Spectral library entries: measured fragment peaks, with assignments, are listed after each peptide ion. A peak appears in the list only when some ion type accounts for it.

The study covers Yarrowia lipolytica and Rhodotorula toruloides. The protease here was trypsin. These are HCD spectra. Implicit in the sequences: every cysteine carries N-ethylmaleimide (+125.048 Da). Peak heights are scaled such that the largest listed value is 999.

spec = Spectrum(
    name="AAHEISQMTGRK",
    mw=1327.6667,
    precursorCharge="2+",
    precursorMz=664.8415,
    peaks=[(110.071, 158, "imm H"), (129.101, 65, "y1-H2O"), (267.109, 126, "internal HE"), (280.140, 415, "b3"), (409.184, 376, "b4"), (522.269, 172, "b5"), (591.796, 157, "b11 2+"), (592.332, 109, "y5"), (593.806, 999, "y10 2+"), (656.330, 150, "prec-NH3 2+"), (720.387, 151, "y6"), (807.416, 457, "y7"), (920.502, 601, "y8"), (1049.546, 387, "y9")]
)
Estimated confidence: very high